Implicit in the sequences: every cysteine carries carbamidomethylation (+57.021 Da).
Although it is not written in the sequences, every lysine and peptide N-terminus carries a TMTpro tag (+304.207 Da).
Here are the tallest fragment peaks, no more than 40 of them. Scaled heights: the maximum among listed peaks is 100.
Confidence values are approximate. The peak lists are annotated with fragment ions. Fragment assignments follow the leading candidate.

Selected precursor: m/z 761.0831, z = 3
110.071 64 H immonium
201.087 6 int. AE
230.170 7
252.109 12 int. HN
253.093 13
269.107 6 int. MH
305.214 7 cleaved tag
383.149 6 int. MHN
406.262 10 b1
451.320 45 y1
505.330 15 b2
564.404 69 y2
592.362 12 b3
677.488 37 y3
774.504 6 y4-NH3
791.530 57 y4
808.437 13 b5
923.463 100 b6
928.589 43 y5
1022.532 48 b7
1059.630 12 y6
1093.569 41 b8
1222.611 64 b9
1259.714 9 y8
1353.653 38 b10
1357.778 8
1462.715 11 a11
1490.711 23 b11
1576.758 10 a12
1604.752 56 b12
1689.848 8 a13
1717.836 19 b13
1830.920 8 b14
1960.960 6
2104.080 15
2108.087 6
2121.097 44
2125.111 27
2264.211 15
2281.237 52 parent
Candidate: TVSSEDVAEMHNILK, probability 99%
Chemical formula: C86[13C]14H167N21[15N]4O32S; Calculated monoisotopic mass: 2280.2281 Da; Precursor error: -0.3 ppm; Intensity explained: 87%; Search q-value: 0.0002; Protein: Phosphatidylinositol 5-phosphate 4-kinase type-2 beta (Pip4k2b, O88377); Residues: 151-165; Observed mass: 2280.227 Da

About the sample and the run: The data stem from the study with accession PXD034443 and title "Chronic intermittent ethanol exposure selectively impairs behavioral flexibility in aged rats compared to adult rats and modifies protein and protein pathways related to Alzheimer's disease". The sample analysed here came from Rattus norvegicus. The sample: material: hippocampus; time: aged (70 weeks old at start); tmt mix: ethanol gavage and water gavage rats; fraction: 23. Digestion of the proteins employed trypsin. The peptides were measured on Q Exactive HF.